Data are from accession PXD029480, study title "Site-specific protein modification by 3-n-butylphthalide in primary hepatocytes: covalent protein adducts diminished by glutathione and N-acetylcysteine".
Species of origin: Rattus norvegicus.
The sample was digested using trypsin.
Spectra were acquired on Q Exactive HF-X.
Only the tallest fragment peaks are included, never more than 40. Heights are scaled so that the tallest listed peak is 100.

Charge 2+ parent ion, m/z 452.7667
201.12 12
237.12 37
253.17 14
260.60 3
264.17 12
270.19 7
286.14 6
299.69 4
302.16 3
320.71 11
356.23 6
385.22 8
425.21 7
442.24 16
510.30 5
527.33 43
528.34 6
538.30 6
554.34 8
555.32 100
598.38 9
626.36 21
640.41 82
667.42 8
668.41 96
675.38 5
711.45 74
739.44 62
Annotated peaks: [(237.12, "y2 +AF"), (270.19, "b2 +IR"), (385.22, "b3 +D"), (442.24, "b4 +G"), (555.32, "b5 +I"), (668.41, "b6 +L"), (739.44, "b7 +A"), (253.17, "b2-NH3"), (425.21, "b4-NH3"), (538.30, "b5-NH3"), (640.41, "a6"), (711.45, "a7"), (286.14, "int. DGI")]
Putative IDs:
#1 IRDGILAF, 0.99
PTMs: none
Elemental formula: C42H69N11O11
Precursor error: +1.2 ppm
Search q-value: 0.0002
Residues the ladder does not order: I1-R2